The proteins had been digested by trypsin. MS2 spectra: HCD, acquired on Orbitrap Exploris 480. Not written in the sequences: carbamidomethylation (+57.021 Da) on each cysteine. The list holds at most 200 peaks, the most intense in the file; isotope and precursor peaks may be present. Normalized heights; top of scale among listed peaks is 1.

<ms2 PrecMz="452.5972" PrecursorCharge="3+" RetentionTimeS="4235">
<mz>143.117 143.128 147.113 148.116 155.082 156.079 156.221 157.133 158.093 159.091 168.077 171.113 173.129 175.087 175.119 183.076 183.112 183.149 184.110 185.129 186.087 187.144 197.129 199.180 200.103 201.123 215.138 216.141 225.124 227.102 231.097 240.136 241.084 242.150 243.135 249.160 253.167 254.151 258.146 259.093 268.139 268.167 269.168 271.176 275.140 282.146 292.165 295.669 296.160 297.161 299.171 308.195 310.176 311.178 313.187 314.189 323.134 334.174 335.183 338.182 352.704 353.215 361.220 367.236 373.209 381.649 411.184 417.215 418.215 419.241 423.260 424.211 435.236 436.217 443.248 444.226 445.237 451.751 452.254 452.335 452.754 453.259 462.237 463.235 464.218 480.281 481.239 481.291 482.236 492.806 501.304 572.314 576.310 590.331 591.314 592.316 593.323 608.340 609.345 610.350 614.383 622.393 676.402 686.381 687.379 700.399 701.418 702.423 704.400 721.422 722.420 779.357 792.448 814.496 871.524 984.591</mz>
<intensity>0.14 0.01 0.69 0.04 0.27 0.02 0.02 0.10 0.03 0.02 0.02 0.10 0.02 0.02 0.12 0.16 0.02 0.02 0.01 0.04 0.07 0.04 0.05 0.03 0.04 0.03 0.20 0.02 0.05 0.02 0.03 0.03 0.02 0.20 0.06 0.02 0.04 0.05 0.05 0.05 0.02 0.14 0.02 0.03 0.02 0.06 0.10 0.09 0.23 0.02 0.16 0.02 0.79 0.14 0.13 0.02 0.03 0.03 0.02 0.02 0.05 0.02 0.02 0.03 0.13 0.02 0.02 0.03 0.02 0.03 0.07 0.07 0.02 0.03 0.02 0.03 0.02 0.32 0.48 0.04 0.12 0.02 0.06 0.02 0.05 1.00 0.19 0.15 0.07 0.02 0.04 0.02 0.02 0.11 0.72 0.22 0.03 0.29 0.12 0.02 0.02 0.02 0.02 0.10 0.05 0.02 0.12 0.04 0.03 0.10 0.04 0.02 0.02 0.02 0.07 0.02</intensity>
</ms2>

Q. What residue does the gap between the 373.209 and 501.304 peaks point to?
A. Measured gap 128.095 versus residue mass 128.095: a match to lysine (K).

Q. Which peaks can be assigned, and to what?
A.
147.113 → y1 +K
373.209 → y3 +PE
501.304 → y4 +K
614.383 → y5 +L
701.418 → y6 +S
814.496 → y7 +I
871.524 → y8 +G
984.591 → y9 +L
492.806 → y9^2
243.135 → b2 +LE
258.146 → y2-H2O
242.150 → y4-H2O^2
225.124 → b2-H2O
215.138 → a2
148.116 → y1+i
216.141 → a2+i
702.423 → y6+i

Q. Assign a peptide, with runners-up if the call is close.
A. LEELGISLKPEK (firm, 99%)

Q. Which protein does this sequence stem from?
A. DUF6471 domain-containing protein (Rmet_5461, Q1LC06), residues 101 to 112.